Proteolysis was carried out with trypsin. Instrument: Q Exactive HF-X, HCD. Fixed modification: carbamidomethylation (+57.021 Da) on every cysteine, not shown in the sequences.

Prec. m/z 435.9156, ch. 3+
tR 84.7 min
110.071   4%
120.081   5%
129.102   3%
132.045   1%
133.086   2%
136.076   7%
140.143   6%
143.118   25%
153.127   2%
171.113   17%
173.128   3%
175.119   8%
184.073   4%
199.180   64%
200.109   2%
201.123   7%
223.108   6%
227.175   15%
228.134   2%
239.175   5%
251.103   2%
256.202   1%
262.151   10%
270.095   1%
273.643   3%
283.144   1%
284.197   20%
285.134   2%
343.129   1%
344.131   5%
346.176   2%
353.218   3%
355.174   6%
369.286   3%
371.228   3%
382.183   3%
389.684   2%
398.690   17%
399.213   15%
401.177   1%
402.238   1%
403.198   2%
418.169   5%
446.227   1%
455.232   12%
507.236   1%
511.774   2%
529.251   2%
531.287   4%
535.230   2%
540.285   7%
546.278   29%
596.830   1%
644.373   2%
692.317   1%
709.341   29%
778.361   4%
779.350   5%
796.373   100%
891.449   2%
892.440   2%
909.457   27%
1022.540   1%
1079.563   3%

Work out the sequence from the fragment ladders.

For precursor m/z 435.9156 and charge 3+: neutral mass 1304.725 Da.

Series: y; read from: C-terminus; start: water plus a proton (19.018):
y1 175.119: +156.101 = R
y2 262.151: +87.032 = S
y3 399.213: +137.062 = H
y4 546.278: +147.065 = F
y5 709.341: +163.063 = Y
y6 796.373: +87.032 = S
y7 909.457: +113.084 = L/I
y8 1022.540: +113.083 = L/I
y9 1079.563: +57.023 = G
Taking the last y ion from MH+ leaves 226.17 = a gap consistent with L/I + L/I

Series: b; read from: N-terminus; start: a proton (1.007):
b2 227.175: +226.168 = a gap consistent with L/I + L/I
b3 284.197: +57.022 = G

These singly charged ions give only part of the sequence: [gap 226.168]GLLSYFHSR. Leu and Ile weigh the same, so both are written L.

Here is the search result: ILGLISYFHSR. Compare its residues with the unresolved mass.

IL accounts for the 226.168 gap (calc. 226.168).
Calculated mass 1304.724 Da; observed 1304.725 Da.

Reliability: very high
Annotation: 110.07 = imm. H, 120.08 = imm. F, 136.08 = imm. Y, 143.12 = int LG-CO, 171.11 = int LG, 173.13 = int IS-CO, 175.12 = y1, 199.18 = a2, 200.11 = y3(2+), 201.12 = int IS, 223.11 = int SY-CO, 227.18 = b2, 251.10 = int SY, 256.20 = a3, 262.15 = y2, 273.64 = y4(2+), 284.20 = b3, 285.13 = int FH, 355.17 = y5(2+), 371.23 = int GLIS, 382.18 = y3-NH3, 389.68 = y6-H2O(2+), 398.69 = y6(2+), 399.21 = y3, 446.23 = y7-H2O(2+), 455.23 = y7(2+), 511.77 = y8(2+), 529.25 = y4-NH3, 535.23 = int SYFH, 540.29 = y9(2+), 546.28 = y4, 596.83 = y10(2+), 692.32 = y5-NH3, 709.34 = y5, 778.36 = y6-H2O, 779.35 = y6-NH3, 796.37 = y6, 891.45 = y7-H2O, 909.46 = y7, 1022.54 = y8, 1079.56 = y9